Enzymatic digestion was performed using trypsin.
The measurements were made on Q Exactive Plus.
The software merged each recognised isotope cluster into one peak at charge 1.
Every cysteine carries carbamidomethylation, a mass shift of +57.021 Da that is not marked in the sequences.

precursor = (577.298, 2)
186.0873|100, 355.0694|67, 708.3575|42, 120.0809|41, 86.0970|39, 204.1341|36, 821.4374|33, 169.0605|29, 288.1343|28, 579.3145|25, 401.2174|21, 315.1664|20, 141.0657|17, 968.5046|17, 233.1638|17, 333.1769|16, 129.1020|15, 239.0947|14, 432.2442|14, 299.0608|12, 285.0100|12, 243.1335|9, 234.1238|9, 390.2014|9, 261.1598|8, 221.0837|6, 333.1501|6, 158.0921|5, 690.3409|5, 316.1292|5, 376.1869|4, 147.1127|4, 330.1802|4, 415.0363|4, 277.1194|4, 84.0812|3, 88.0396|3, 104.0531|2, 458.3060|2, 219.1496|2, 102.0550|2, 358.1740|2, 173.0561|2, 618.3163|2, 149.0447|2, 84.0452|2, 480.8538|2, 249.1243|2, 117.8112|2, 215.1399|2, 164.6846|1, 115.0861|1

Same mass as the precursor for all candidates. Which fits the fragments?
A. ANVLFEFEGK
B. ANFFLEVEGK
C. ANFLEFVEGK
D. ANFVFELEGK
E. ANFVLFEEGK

The answer is C.

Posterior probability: 99%
Annotated peaks: imm E-H2O 84.0452, imm K-NH3 84.0812, imm L/I 86.0970, imm E 102.0550, imm F 120.0809, y1-H2O 129.1020, y1 147.1127, a2 158.0921, b2-NH3 169.0605, b2 186.0873, y2 204.1341, int LE-CO 215.1399, int FL-CO 233.1638, int LE 243.1335, int EF-CO 249.1243, int FL 261.1598, int EF 277.1194, y3-H2O 315.1664, b3-NH3 316.1292, b3 333.1501, y3 333.1769, int EFV-H2O 358.1740, int EFV 376.1869, int FLE 390.2014, y4 432.2442, y5 579.3145, y6-H2O 690.3409, y6 708.3575, y7 821.4374, y8 968.5046